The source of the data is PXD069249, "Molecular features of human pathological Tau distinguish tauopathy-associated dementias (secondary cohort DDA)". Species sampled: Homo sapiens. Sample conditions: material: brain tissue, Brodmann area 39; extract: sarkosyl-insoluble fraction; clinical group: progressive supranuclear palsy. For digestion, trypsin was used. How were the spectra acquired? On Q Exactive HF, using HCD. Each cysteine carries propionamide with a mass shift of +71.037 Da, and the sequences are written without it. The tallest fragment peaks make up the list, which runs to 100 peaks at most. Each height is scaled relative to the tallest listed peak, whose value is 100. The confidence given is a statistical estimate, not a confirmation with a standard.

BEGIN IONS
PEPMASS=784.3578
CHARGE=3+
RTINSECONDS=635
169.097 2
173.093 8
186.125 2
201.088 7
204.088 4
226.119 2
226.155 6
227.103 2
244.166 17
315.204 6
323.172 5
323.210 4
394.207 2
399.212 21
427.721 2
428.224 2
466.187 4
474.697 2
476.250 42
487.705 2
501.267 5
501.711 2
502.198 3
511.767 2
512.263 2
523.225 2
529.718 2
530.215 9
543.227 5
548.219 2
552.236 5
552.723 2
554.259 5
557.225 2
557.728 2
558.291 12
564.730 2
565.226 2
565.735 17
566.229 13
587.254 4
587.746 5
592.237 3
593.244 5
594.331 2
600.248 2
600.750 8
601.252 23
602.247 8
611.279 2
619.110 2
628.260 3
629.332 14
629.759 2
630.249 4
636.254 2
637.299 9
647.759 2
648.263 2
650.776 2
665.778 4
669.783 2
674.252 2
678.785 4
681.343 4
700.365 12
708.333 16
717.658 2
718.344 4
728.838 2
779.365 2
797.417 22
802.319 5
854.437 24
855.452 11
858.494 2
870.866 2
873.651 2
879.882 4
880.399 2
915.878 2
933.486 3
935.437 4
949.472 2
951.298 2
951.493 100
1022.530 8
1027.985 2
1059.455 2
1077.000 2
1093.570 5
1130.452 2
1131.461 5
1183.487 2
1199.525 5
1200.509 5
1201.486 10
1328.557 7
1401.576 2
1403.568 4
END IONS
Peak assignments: y2 at 244.166, y3 at 315.204, y5 at 501.267, y6 at 558.291, y7 at 629.332, y8 at 700.365, y9 at 797.417, y9²⁺ at 399.212, y10 at 854.437, y10²⁺ at 427.721, y11 at 951.493, y11²⁺ at 476.250, y12 at 1022.530, y12²⁺ at 511.767, y13 at 1093.570, y15 at 1403.568, y22³⁺ at 717.658, b2 at 201.088, b6 at 594.331, b10 at 1130.452, b11²⁺ at 629.759, y2-H2O at 226.155, y11-H2O at 933.486, y18-NH3²⁺ at 870.866, a2 at 173.093, AP internal at 169.097, APG internal at 226.119, EP internal at 227.103, APGP internal at 323.172, PPK internal at 323.210, PGPAA internal at 394.207, y10²⁺ isotope at 428.224
Peptide call: AEPPKAPEQEQAAPGPAAGGEAPK + an iron(III) ion in place of three protons (+52.911 Da) (site open)
Reliability: 0.90
Alternatives: none found
Protein: Brain acid soluble protein 1 (BASP1, P80723) | Location: 98-121 | Observed mass: 2350.052 Da